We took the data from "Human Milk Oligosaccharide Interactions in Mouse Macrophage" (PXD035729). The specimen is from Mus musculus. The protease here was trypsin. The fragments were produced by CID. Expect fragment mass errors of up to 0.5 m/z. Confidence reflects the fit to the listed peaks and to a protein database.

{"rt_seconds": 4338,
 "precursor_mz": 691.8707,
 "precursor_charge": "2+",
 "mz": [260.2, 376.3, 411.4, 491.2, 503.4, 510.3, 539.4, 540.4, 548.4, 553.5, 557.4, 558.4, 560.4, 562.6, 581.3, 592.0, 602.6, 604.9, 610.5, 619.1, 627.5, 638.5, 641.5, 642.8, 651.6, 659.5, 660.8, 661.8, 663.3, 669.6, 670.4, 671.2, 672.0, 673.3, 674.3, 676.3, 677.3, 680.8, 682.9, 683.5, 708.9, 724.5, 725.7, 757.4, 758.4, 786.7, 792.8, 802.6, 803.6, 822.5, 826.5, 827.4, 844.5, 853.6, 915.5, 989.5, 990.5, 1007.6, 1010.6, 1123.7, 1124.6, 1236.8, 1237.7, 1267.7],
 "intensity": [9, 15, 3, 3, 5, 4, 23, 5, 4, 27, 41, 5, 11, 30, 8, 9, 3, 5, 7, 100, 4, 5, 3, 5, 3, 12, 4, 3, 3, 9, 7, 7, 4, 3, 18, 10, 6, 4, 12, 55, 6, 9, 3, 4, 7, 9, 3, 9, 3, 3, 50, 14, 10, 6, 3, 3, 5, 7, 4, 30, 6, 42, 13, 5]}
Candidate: TVTDLENAYK[+229.1629]
Assignment confidence: 0.95
Mods: a TMT 6/10/11-plex tag on K10
Theoretical neutral mass: 1381.7292 Da
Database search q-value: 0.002
Protein match: Beta-hexosaminidase subunit beta (Hexb, P20060)
Order not shown by the fragments: T1-V2, T3-L5
Fragment assignments: 826.5 [b8-H2O], 539.4 [y2], 376.3 [y1], 682.9 [prec-H2O++], 659.5 [b6], 844.5 [b8], 724.5 [y4], 592.0 [y8++], 1007.6 [b9], 610.5 [y3], 853.6 [y5], 540.4 [y2 iso1], 990.5 [b9-NH3], 989.5 [b9-H2O], 725.7 [y4 iso1]